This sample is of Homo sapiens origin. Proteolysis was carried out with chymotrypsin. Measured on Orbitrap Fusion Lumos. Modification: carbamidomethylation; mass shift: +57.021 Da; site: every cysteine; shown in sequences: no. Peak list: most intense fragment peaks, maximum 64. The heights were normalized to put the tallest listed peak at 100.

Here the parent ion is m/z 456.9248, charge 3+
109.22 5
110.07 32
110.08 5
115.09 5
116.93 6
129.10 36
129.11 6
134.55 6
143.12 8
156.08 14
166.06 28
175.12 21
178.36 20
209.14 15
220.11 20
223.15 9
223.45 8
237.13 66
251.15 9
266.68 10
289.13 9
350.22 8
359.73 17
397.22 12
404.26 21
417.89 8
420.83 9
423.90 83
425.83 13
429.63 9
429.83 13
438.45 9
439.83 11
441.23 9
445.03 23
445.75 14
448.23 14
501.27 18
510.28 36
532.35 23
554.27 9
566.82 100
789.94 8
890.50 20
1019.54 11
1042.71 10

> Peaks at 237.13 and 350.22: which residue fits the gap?
Observed difference: 113.09. Matching residue: leucine or isoleucine (L/I). Residue mass: 113.08.

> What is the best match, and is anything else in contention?
  VHIEGDSVKTKR: firm, 99%

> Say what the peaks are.
m/z 175.12: y(1)
m/z 404.26: y(3)
m/z 532.35: y(4)
m/z 266.68: y(4)++
m/z 359.73: y(6)++
m/z 890.50: y(8)
m/z 445.75: y(8)++
m/z 1019.54: y(9)
m/z 510.28: y(9)++
m/z 566.82: y(10)++
m/z 423.90: y(11)+++
m/z 237.13: b(2)
m/z 350.22: b(3)
m/z 501.27: y(9)-H2O++
m/z 209.14: a(2)
m/z 223.15: internal-HI-CO
m/z 251.15: internal-HI
m/z 110.07: immonium H